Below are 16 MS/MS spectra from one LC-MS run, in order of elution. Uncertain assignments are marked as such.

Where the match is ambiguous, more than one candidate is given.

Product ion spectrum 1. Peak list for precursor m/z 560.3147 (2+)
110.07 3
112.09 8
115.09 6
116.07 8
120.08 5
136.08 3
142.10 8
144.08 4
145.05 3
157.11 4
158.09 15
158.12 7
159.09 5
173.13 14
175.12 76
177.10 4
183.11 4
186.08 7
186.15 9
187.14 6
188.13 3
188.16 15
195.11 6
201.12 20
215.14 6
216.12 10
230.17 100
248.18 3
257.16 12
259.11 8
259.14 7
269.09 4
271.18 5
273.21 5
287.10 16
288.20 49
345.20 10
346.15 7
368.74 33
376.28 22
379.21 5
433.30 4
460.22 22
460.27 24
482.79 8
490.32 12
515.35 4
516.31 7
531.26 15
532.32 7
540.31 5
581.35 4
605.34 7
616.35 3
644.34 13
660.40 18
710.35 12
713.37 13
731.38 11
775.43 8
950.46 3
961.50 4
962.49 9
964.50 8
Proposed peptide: [+229.1629]-DDALSLTR
ID confidence: 99%
PTMs: a TMT 6/10/11-plex tag on the N-terminus
Formula: C44[13C]4H83N12[15N]O17
Identified fragments: 175.12 is y1, 660.40 is y6, 775.43 is y7, 345.20 is b1, 460.22 is b2, 531.26 is b3, 644.34 is b4, 731.38 is b5, 157.11 is y1-H2O, 158.09 is y1-NH3, 259.14 is y2-NH3, 713.37 is b5-H2O, 616.35 is a4, 112.09 is Imm-R-NH3, 230.17 is tag ion

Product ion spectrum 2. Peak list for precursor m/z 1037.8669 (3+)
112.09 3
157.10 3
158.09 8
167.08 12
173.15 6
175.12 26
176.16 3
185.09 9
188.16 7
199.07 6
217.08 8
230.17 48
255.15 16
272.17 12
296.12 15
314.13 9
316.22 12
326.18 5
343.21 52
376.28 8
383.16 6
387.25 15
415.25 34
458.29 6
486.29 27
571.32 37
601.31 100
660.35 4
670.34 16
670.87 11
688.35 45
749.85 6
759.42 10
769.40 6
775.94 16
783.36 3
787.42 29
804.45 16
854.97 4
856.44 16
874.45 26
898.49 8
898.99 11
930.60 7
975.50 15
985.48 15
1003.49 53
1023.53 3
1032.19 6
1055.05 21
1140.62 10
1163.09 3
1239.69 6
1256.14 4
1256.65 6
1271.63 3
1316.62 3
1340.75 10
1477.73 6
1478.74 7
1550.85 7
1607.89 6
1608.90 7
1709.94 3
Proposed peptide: [+229.1629]-NAADSVSEPSESTGPITVK[+229.1629]D[-18.0106]DVEAPR
ID confidence: 45%
Alternative assignments: [+229.1629]-NAADSVSEPSESTGPITVK[+229.1629]DD[-18.0106]VEAPR [45%]
These differ only in where the modification sits.
Identified fragments (best match): 175.12 is y1, 272.17 is y2, 343.21 is y3, 571.32 is y5, 783.36 is y7, 1140.62 is y8, 1239.69 is y9, 1340.75 is y10, 670.87 is y10++, 775.94 is y12++, 1607.89 is y13, 804.45 is y13++, 854.97 is y14++, 898.49 is y15++, 1055.05 is y18++, 1163.09 is y20++, 1256.14 is y22++, 415.25 is b2, 486.29 is b3, 601.31 is b4, 688.35 is b5, 787.42 is b6, 874.45 is b7, 1003.49 is b8, 1316.62 is b11, 158.09 is y1-NH3, 255.15 is y2-NH3, 326.18 is y3-NH3, 670.34 is b5-H2O, 769.40 is b6-H2O, 856.44 is b7-H2O, 985.48 is b8-H2O, 316.22 is a1, 387.25 is a2, 458.29 is a3, 660.35 is a5, 759.42 is a6, 975.50 is a8, 1032.19 is precursor-NH3+++, 157.10 is int PS-CO, 167.08 is int PS-H2O, 185.09 is int PS, 199.07 is int SE-H2O, 217.08 is int SE, 296.12 is int SEP-H2O, 314.13 is int SEP, 112.09 is Imm-R-NH3, 230.17 is tag ion, 898.99 is y15++ iso1, 1256.65 is y22++ iso1, 1608.90 is y13 iso1

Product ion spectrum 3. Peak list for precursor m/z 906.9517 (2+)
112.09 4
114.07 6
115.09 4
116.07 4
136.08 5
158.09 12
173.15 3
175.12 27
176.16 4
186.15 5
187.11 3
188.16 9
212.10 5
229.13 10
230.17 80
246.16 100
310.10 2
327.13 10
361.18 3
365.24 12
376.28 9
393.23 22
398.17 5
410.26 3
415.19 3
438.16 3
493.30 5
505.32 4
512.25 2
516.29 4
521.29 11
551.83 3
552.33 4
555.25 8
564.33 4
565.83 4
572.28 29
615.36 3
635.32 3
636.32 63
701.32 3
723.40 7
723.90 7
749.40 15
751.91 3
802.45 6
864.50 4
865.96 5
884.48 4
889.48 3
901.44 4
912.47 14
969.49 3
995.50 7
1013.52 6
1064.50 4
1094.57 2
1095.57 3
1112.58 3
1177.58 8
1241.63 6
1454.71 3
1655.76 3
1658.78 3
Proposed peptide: [+229.1629]-YQDLYTVEPNN[+0.9840]AR
ID confidence: 99%
PTMs: a TMT 6/10/11-plex tag on the N-terminus and deamidation on N11
Formula: C77[13C]4H122N19[15N]O27
Identified fragments: 175.12 is y1, 246.16 is y2, 361.18 is y3, 572.28 is y5, 701.32 is y6, 901.44 is y8, 1064.50 is y9, 1177.58 is y10, 393.23 is b1, 521.29 is b2, 636.32 is b3, 749.40 is b4, 912.47 is b5, 1013.52 is b6, 1112.58 is b7, 1241.63 is b8, 158.09 is y1-NH3, 229.13 is y2-NH3, 555.25 is y5-NH3, 995.50 is b6-H2O, 1094.57 is b7-H2O, 365.24 is a1, 493.30 is a2, 884.48 is a5, 212.10 is int PN, 327.13 is int PNN[+0.9840], 398.17 is int PNN[+0.9840]A, 112.09 is Imm-R-NH3, 136.08 is Imm-Y, 230.17 is tag ion, 1095.57 is b7-H2O iso1

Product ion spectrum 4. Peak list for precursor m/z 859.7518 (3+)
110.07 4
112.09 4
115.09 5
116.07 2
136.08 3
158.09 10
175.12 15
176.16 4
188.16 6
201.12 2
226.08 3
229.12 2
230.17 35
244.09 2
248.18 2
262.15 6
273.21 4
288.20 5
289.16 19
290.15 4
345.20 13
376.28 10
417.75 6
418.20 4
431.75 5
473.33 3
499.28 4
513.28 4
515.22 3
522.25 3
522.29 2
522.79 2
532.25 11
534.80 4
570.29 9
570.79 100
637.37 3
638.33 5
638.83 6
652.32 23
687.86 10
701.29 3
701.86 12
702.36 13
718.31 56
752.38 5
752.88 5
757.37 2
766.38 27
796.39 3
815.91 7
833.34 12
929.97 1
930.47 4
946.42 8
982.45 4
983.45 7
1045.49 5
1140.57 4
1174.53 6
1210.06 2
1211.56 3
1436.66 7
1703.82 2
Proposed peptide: [+229.1629]-DC[+57.0215]K[+229.1629]YDYVEVIDGENEGGR via the M+1 peak
ID confidence: 99%
PTMs: a TMT 6/10/11-plex tag on the N-terminus, carbamidomethylation on C2 and a TMT 6/10/11-plex tag on K3
Formula: C104[13C]8H172N26[15N]2O39S
Identified fragments: 175.12 is y1, 289.16 is y3, 418.20 is y4, 532.25 is y5, 718.31 is y7, 833.34 is y8, 946.42 is y9, 1045.49 is y10, 1174.53 is y11, 1436.66 is y13, 345.20 is b1, 431.75 is b3++, 513.28 is b4++, 1140.57 is b5, 570.79 is b5++, 652.32 is b6++, 701.86 is b7++, 766.38 is b8++, 815.91 is b9++, 929.97 is b11++, 158.09 is y1-NH3, 515.22 is y5-NH3, 701.29 is y7-NH3, 757.37 is b8-H2O++, 201.12 is int VE-CO, 226.08 is int EN-H2O, 229.12 is int VE, 244.09 is int EN, 796.39 is int C[+57.0215]K[+229.1629]YD, 112.09 is Imm-R-NH3, 136.08 is Imm-Y, 230.17 is tag ion, 702.36 is b7++ iso1, 930.47 is b11++ iso1

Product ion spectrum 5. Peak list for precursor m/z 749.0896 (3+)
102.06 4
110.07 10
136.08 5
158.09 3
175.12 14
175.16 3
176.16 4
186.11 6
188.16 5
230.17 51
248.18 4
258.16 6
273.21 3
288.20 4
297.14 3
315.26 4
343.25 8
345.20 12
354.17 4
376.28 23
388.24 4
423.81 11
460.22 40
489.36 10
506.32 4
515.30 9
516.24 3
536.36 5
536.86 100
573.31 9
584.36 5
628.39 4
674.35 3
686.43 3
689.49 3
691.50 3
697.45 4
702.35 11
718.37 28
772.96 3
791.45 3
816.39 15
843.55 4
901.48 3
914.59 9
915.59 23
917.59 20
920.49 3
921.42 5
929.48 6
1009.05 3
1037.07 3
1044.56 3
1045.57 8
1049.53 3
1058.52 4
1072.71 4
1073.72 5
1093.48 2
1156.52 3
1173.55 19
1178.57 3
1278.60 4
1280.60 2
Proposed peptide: [+229.1629]-DDLENLEDPEK[+229.1629]LK[+229.1629]
ID confidence: 99%
PTMs: a TMT 6/10/11-plex tag on the N-terminus, a TMT 6/10/11-plex tag on K11 and a TMT 6/10/11-plex tag on K13
Formula: C90[13C]12H168N19[15N]3O33
Identified fragments: 376.28 is y1, 489.36 is y2, 423.81 is y3++, 1072.71 is y5, 536.86 is y5++, 345.20 is b1, 460.22 is b2, 573.31 is b3, 702.35 is b4, 816.39 is b5, 929.48 is b6, 1058.52 is b7, 1173.55 is b8, 1156.52 is b8-NH3, 674.35 is a4, 901.48 is a6, 584.36 is int PEK[+229.1629], 697.45 is int PEK[+229.1629]L, 102.06 is Imm-E, 230.17 is tag ion, 1073.72 is y5 iso1

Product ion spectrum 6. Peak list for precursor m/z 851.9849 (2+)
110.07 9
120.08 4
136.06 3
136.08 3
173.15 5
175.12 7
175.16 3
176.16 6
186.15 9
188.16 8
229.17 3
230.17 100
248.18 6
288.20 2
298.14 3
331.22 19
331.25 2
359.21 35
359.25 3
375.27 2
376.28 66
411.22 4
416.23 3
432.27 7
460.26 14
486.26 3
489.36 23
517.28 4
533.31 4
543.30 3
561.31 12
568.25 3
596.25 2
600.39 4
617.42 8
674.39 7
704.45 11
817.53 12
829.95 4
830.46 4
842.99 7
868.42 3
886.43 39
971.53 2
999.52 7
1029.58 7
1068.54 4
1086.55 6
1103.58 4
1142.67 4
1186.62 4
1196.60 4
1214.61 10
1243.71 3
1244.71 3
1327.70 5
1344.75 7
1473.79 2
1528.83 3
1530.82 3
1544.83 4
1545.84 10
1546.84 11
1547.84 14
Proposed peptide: [+229.1629]-ETTLD[-18.0106]DISQIK[+229.1629]
ID confidence: 50%
Alternative assignments: [+229.1629]-ETTLDD[-18.0106]ISQIK[+229.1629] [40%]
These differ only in where the modification sits.
Identified fragments (best match): 376.28 is y1, 489.36 is y2, 617.42 is y3, 704.45 is y4, 817.53 is y5, 1029.58 is y7, 1142.67 is y8, 1243.71 is y9, 1344.75 is y10, 359.21 is b1, 460.26 is b2, 561.31 is b3, 674.39 is b4, 886.43 is b6, 999.52 is b7, 1086.55 is b8, 1214.61 is b9, 1327.70 is b10, 359.25 is y1-NH3, 600.39 is y3-NH3, 543.30 is b3-H2O, 868.42 is b6-H2O, 1068.54 is b8-H2O, 1196.60 is b9-H2O, 331.22 is a1, 432.27 is a2, 533.31 is a3, 971.53 is a7, 1186.62 is a9, 230.17 is tag ion, 1244.71 is y9 iso1

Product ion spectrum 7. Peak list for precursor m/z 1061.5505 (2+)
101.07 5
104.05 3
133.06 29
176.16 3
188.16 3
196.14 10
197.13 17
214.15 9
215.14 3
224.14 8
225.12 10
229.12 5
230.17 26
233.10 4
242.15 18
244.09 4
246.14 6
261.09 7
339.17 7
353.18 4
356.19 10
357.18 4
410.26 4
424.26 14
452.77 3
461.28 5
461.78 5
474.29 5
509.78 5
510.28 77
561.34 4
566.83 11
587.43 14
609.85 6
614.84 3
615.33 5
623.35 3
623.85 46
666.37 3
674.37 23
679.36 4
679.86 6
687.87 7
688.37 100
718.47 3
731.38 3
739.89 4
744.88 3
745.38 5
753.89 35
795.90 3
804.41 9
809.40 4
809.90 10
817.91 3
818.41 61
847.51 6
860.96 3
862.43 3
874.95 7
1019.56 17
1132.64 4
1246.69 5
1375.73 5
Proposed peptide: [+229.1629]-K[+229.1629]MEGDLNEMEIQLN
ID confidence: 99%
PTMs: a TMT 6/10/11-plex tag on the N-terminus and a TMT 6/10/11-plex tag on K1
Formula: C84[13C]8H154N20[15N]2O30S2
Identified fragments: 133.06 is y1, 246.14 is y2, 587.43 is b1, 718.47 is b2, 847.51 is b3, 1019.56 is b5, 1132.64 is b6, 1246.69 is b7, 623.85 is b7++, 1375.73 is b8, 688.37 is b8++, 753.89 is b9++, 818.41 is b10++, 874.95 is b11++, 229.12 is y2-NH3, 356.19 is y3-H2O, 357.18 is y3-NH3, 614.84 is b7-H2O++, 615.33 is b7-NH3++, 679.36 is b8-H2O++, 679.86 is b8-NH3++, 744.88 is b9-H2O++, 745.38 is b9-NH3++, 809.40 is b10-H2O++, 809.90 is b10-NH3++, 214.15 is int IQ-CO, 233.10 is int ME-CO, 242.15 is int IQ, 244.09 is int NE, 261.09 is int ME, 101.07 is Imm-Q, 104.05 is Imm-M, 230.17 is tag ion

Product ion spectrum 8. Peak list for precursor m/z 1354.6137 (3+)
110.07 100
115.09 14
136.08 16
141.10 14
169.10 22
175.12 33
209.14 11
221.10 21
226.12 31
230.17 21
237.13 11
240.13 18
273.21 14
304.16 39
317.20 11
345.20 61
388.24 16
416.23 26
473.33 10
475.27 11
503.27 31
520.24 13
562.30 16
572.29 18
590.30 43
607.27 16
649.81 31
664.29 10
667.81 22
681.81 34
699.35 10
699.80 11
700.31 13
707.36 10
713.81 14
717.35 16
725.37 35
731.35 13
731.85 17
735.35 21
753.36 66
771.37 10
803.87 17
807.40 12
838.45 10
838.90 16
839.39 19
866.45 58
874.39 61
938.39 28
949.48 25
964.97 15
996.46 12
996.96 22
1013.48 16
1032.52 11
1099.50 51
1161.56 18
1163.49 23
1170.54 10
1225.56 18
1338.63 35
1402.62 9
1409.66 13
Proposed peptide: [+229.1629]-DASSYLMM[+31.9898]EHVSGALSDLSFGEAPAAPQPSM[+15.9949]SSEER
ID confidence: 20%
Alternative assignments: [+229.1629]-DASSYLM[+31.9898]MEHVSGALSDLSFGEAPAAPQPSM[+15.9949]SSEER [15%]
These differ only in where the modification sits.
Identified fragments (best match): 175.12 is y1, 304.16 is y2, 520.24 is y4, 607.27 is y5, 938.39 is y8, 1163.49 is y10, 1402.62 is y13, 1225.56 is y24++, 345.20 is b1, 416.23 is b2, 503.27 is b3, 590.30 is b4, 753.36 is b5, 866.45 is b6, 713.81 is b10++, 874.39 is y8-CH4SO, 1099.50 is y10-CH4SO, 1170.54 is y11-CH4SO, 1338.63 is y13-CH4SO, 1409.66 is y14-CH4SO, 572.29 is b4-H2O, 735.35 is b5-H2O, 317.20 is a1, 388.24 is a2, 475.27 is a3, 562.30 is a4, 725.37 is a5, 838.45 is a6, 141.10 is int AP-CO, 169.10 is int AP, 209.14 is int HV-CO, 226.12 is int PQ, 237.13 is int HV, 240.13 is int APA, 110.07 is Imm-H, 136.08 is Imm-Y, 230.17 is tag ion

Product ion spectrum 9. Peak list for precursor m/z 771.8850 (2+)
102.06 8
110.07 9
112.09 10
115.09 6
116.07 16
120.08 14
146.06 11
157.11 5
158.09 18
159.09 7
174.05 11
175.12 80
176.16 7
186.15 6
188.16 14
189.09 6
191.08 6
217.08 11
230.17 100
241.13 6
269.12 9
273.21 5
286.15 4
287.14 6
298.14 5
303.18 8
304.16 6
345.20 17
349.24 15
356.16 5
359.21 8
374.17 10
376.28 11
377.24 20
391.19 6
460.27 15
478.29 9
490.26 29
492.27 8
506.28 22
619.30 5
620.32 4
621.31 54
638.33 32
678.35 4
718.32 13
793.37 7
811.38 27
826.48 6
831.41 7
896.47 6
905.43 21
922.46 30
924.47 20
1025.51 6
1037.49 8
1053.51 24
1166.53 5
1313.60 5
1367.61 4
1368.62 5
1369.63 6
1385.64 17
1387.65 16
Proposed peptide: [+229.1629]-FEDW[+3.9949]LEVSER
ID confidence: 90%
PTMs: a TMT 6/10/11-plex tag on the N-terminus and oxidation to kynurenine on W4
Formula: C66[13C]4H104N15[15N]O23
Identified fragments: 175.12 is y1, 304.16 is y2, 391.19 is y3, 490.26 is y4, 619.30 is y5, 922.46 is y7, 1037.49 is y8, 1166.53 is y9, 377.24 is b1, 506.28 is b2, 621.31 is b3, 811.38 is b4, 924.47 is b5, 1053.51 is b6, 157.11 is y1-H2O, 158.09 is y1-NH3, 286.15 is y2-H2O, 287.14 is y2-NH3, 374.17 is y3-NH3, 905.43 is y7-NH3, 793.37 is b4-H2O, 349.24 is a1, 478.29 is a2, 896.47 is a5, 1025.51 is a6, 189.09 is int SE-CO, 217.08 is int SE, 102.06 is Imm-E, 112.09 is Imm-R-NH3, 120.08 is Imm-F, 159.09 is Imm-W, 230.17 is tag ion

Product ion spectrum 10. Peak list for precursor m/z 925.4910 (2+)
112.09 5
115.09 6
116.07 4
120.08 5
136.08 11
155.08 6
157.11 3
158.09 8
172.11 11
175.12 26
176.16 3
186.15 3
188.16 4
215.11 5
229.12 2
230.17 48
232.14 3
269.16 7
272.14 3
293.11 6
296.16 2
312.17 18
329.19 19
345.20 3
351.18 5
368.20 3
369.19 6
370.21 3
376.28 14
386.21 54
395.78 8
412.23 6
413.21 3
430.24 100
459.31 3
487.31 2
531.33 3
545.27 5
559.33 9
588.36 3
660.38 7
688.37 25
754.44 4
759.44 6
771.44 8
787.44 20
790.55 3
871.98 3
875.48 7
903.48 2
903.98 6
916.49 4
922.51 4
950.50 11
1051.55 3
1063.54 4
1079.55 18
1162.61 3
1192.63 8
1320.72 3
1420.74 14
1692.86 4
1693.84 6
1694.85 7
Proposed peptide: [+229.1629]-TK[+100.0160]EVYELLDTPGR
ID confidence: 90%
PTMs: a TMT 6/10/11-plex tag on the N-terminus and succinylation on K2
Formula: C79[13C]4H133N18[15N]O28
Identified fragments: 175.12 is y1, 232.14 is y2, 329.19 is y3, 430.24 is y4, 545.27 is y5, 771.44 is y7, 1063.54 is y9, 1162.61 is y10, 559.33 is b2, 688.37 is b3, 787.44 is b4, 950.50 is b5, 1079.55 is b6, 1192.63 is b7, 1420.74 is b9, 157.11 is y1-H2O, 158.09 is y1-NH3, 215.11 is y2-NH3, 312.17 is y3-NH3, 412.23 is y4-H2O, 413.21 is y4-NH3, 531.33 is a2, 660.38 is a3, 759.44 is a4, 922.51 is a5, 1051.55 is a6, 916.49 is precursor-H2O++, 155.08 is int PG, 229.12 is int EV, 293.11 is int YE, 112.09 is Imm-R-NH3, 136.08 is Imm-Y, 230.17 is tag ion

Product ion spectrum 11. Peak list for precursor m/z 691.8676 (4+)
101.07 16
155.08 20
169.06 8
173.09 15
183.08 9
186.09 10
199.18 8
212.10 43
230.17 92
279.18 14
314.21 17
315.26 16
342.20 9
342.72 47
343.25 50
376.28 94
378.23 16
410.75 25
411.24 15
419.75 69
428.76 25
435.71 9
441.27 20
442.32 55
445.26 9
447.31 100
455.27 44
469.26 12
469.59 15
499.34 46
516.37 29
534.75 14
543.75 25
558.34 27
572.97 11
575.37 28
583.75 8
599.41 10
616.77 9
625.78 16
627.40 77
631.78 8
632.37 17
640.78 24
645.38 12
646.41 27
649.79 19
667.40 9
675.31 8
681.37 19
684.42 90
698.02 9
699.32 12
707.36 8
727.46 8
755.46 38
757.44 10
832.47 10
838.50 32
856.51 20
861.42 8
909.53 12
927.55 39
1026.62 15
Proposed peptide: [+229.1629]-LVGQGATAVLLDVPDSEGEAQAK[+229.1629] + a calcium ion in place of two protons (+37.947 Da) (site open)
ID confidence: 90%
Identified fragments: 376.28 is y1, 447.31 is y2, 575.37 is y3, 646.41 is y4, 435.71 is y6++, 543.75 is y8++, 649.79 is y10++, 699.32 is y11++, 343.25 is b1, 442.32 is b2, 499.34 is b3, 627.40 is b4, 684.42 is b5, 755.46 is b6, 856.51 is b7, 927.55 is b8, 1026.62 is b9, 558.34 is y3-NH3, 534.75 is y8-H2O++, 640.78 is y10-H2O++, 667.40 is b5-NH3, 838.50 is b7-H2O, 909.53 is b8-H2O, 315.26 is a1, 599.41 is a4, 727.46 is a6, 155.08 is int AT-H2O, 173.09 is int AT, 186.09 is int GQ, 342.20 is int LLD, 441.27 is int VLLD, 101.07 is Imm-Q, 230.17 is tag ion

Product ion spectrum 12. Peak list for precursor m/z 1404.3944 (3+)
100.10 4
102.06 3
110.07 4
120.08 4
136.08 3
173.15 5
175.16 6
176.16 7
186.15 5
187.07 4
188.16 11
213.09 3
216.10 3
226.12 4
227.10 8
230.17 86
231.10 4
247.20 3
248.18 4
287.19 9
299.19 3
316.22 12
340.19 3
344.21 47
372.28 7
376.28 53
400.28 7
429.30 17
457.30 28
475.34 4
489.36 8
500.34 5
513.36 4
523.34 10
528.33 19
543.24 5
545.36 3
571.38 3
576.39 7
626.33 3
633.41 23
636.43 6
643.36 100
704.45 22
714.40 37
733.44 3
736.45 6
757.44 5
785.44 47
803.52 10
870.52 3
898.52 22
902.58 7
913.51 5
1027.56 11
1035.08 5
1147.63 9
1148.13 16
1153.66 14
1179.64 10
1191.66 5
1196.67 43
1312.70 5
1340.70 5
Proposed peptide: [+229.1629]-NLADAAIETNTEDSLEPELENYK[+229.1629]C[+57.0215]EVVAGSLK[+229.1629] via the M+1 peak
ID confidence: 85%
Alternative assignments: [+229.1629]-NLADAAIETNTEDSLEPELEN[+0.9840]YK[+229.1629]C[+57.0215]EVVAGSLK[+229.1629] [5%]
The 1 Da shift has two readings: isotope or deamidation.
PTMs: a TMT 6/10/11-plex tag on the N-terminus, a TMT 6/10/11-plex tag on K23, carbamidomethylation on C24 and a TMT 6/10/11-plex tag on K32
Formula: C173[13C]12H300N41[15N]3O64S
Identified fragments (best match): 376.28 is y1, 489.36 is y2, 576.39 is y3, 633.41 is y4, 704.45 is y5, 803.52 is y6, 902.58 is y7, 1191.66 is y9, 913.51 is y12++, 1147.63 is y16++, 344.21 is b1, 457.30 is b2, 528.33 is b3, 643.36 is b4, 714.40 is b5, 785.44 is b6, 898.52 is b7, 1027.56 is b8, 626.33 is b4-NH3, 316.22 is a1, 429.30 is a2, 500.34 is a3, 757.44 is a6, 870.52 is a7, 187.07 is int AD, 213.09 is int ET-H2O, 216.10 is int TN, 227.10 is int EP, 231.10 is int ET, 340.19 is int LEP, 102.06 is Imm-E, 136.08 is Imm-Y, 230.17 is tag ion, 1148.13 is y16++ iso1

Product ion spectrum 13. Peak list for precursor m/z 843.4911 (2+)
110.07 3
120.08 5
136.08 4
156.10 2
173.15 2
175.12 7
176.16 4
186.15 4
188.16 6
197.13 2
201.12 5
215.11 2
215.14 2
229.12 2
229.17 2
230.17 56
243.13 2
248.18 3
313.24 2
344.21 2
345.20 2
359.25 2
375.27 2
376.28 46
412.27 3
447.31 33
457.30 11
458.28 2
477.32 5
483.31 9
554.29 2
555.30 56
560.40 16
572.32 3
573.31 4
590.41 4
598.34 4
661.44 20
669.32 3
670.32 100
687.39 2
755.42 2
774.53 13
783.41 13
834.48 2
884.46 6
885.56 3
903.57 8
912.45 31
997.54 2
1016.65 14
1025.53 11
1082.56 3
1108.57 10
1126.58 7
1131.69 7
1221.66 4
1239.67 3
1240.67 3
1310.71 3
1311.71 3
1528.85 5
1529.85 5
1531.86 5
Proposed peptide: [+229.1629]-DID[-18.0106]DLELTLAK[+229.1629]
ID confidence: 90%
PTMs: a TMT 6/10/11-plex tag on the N-terminus, dehydration on D3 and a TMT 6/10/11-plex tag on K11
Formula: C70[13C]8H130N14[15N]2O24
Identified fragments: 376.28 is y1, 447.31 is y2, 560.40 is y3, 661.44 is y4, 774.53 is y5, 903.57 is y6, 1016.65 is y7, 1131.69 is y8, 345.20 is b1, 458.28 is b2, 555.30 is b3, 670.32 is b4, 783.41 is b5, 912.45 is b6, 1025.53 is b7, 1126.58 is b8, 1239.67 is b9, 1310.71 is b10, 359.25 is y1-NH3, 885.56 is y6-H2O, 1108.57 is b8-H2O, 1221.66 is b9-H2O, 755.42 is a5, 884.46 is a6, 997.54 is a7, 834.48 is precursor-H2O++, 197.13 is int LT-H2O, 201.12 is int DL-CO, 215.14 is int LT, 229.12 is int DL, 243.13 is int LE, 230.17 is tag ion, 1240.67 is b9 iso1, 1311.71 is b10 iso1

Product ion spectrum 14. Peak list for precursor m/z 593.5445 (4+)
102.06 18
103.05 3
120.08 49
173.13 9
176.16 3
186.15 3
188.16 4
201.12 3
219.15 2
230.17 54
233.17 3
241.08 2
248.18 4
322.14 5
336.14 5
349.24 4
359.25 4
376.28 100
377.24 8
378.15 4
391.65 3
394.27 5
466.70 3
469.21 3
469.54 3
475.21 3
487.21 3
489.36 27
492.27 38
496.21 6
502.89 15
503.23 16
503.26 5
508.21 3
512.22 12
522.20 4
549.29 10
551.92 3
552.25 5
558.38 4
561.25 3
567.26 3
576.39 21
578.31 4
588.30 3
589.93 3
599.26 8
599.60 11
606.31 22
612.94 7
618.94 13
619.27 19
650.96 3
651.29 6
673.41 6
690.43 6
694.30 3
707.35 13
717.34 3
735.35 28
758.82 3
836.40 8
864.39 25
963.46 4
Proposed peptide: [+229.1629]-FDGGEEVFLSGEFNSLK[+229.1629] plus a calcium ion in place of two protons (+37.947 Da), site not determined
ID confidence: 90%
Identified fragments: 376.28 is y1, 489.36 is y2, 576.39 is y3, 690.43 is y4, 377.24 is b1, 492.27 is b2, 549.29 is b3, 606.31 is b4, 735.35 is b5, 864.39 is b6, 963.46 is b7, 359.25 is y1-NH3, 558.38 is y3-H2O, 673.41 is y4-NH3, 588.30 is b4-H2O, 717.34 is b5-H2O, 349.24 is a1, 578.31 is a4, 707.35 is a5, 836.40 is a6, 173.13 is int LS-CO, 201.12 is int LS, 102.06 is Imm-E, 120.08 is Imm-F, 230.17 is tag ion

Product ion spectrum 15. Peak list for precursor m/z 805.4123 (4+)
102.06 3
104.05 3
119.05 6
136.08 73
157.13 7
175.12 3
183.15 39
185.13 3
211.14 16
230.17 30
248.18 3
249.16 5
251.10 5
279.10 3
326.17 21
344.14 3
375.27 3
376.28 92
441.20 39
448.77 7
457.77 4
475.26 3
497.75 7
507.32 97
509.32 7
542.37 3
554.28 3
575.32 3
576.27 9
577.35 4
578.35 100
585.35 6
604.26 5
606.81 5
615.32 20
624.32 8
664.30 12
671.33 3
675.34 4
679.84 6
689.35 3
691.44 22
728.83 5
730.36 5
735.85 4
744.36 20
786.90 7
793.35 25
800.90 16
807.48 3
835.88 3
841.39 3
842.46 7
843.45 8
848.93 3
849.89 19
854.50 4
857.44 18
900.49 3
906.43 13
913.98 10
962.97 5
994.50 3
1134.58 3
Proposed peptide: [+229.1629]-RRS[+79.9663]LGDMSDEELLLPIDDYLAMK[+229.1629]
ID confidence: 85%
PTMs: a TMT 6/10/11-plex tag on the N-terminus, phosphorylation on S3 and a TMT 6/10/11-plex tag on K23
Formula: C131[13C]8H231N32[15N]2O46PS2
Identified fragments: 376.28 is y1, 507.32 is y2, 578.35 is y3, 691.44 is y4, 854.50 is y5, 542.37 is b2, 994.50 is b6, 497.75 is b6++, 664.30 is b9++, 728.83 is b10++, 793.35 is b11++, 849.89 is b12++, 906.43 is b13++, 962.97 is b14++, 448.77 is b6-H3PO4++, 615.32 is b9-H3PO4++, 679.84 is b10-H3PO4++, 744.36 is b11-H3PO4++, 857.44 is b13-H3PO4++, 913.98 is b14-H3PO4++, 800.90 is precursor-H2O++++, 157.13 is int LA-CO, 183.15 is int LP-CO, 185.13 is int LA, 211.14 is int LP, 251.10 is int DY-CO, 279.10 is int DY, 326.17 is int PID, 344.14 is int IDD, 441.20 is int PIDD, 604.26 is int PIDDY, 102.06 is Imm-E, 104.05 is Imm-M, 136.08 is Imm-Y, 230.17 is tag ion

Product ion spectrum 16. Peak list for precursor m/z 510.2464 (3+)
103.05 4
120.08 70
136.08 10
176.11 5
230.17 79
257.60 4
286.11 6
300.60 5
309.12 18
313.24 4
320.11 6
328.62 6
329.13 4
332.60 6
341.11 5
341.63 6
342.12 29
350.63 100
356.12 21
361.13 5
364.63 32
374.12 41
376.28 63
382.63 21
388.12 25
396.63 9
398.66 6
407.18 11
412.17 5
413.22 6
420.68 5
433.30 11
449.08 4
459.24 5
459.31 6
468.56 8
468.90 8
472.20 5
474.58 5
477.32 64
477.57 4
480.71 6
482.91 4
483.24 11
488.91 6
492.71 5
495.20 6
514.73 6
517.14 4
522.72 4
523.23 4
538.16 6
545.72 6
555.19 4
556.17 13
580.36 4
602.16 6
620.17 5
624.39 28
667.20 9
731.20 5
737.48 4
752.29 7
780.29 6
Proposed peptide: not identified

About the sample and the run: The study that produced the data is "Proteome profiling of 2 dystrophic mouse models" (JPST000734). Origin (species): Mus musculus. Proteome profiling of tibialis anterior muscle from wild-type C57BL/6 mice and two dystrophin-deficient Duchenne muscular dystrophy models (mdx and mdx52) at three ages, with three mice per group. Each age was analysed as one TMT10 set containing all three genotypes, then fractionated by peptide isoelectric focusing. Muscle cryosections lysed in SDS, filter-aided digestion with trypsin, TMT10plex labelling, IPG-IEF pH 3.7-4.9 peptide fractionation; nanoLC C18 with DMSO/formic acid gradient, Q Exactive data-dependent top-5 HCD. Sample details: strain: C57BL/6 background; material: tibialis anterior muscle; health: mixed: healthy and Duchenne muscular dystrophy models; time: 16 weeks of age; multiplexed genotypes: wild type, mdx, mdx52 (3 mice each); fraction: IEF fraction 16. The peptides come from proteins digested with trypsin. The fragmentation method was HCD, and the measurements were made on Q Exactive.